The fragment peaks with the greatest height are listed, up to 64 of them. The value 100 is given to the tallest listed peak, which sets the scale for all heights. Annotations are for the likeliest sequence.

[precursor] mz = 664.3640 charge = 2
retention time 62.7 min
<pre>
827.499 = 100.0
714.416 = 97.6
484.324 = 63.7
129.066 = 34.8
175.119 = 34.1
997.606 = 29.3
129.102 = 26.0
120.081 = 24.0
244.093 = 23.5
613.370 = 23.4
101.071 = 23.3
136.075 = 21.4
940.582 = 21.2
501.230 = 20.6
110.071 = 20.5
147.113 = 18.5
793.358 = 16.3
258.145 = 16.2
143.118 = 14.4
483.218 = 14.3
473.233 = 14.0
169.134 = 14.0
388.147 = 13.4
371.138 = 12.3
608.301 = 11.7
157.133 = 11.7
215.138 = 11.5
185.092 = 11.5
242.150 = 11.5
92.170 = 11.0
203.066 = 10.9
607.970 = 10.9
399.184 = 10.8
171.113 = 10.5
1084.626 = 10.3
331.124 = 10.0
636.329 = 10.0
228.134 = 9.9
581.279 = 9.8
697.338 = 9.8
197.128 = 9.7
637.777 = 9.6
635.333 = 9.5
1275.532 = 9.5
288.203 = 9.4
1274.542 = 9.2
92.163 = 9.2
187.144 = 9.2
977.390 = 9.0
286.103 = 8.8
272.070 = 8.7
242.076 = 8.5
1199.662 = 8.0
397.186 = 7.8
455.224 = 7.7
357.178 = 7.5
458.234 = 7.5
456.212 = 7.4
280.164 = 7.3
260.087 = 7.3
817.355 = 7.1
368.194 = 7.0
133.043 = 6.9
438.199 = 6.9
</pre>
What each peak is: 101.071: a2, 129.066: b2, 143.118: internal GL-CO, 169.134: internal PV-CO, 171.113: internal GL, 175.119: y1, 187.144: internal LT-CO, 197.128: internal PV, 203.066: internal DS, 215.138: internal LT, 242.076: internal DSG-H2O, 244.093: b3, 258.145: internal SGL, 260.087: internal DSG, 288.203: y2, 331.124: b4, 388.147: b5, 473.233: a6, 483.218: b6-H2O, 484.324: y4, 501.230: b6, 613.370: y5, 714.416: y6, 827.499: y7, 940.582: y8, 997.606: y9, 1084.626: y10, 1199.662: y11
Call: GADSGLLTEPVIR
ID confidence: almost certain
Other candidates: none
Chemical formula: C57H98N16O20
Monoisotopic mass: 1326.7143 Da
Protein: Ankyrin-2 (Ank2, Q8C8R3)

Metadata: Sample source (organism): Mus musculus. Whole mouse brain lysed in SDC, reduced/alkylated, trypsin digested, HLB-SPE cleanup; Easy-nLC 1000 with 7 cm C18-AQ column, 12 or 120 min gradients, Q Exactive positive mode, top-15 DDA HCD. Sample conditions: material: brain tryptic digest; dose: 100 ng peptide injected. Proteins were proteolysed with trypsin. MS2 spectra: HCD, acquired on Q Exactive.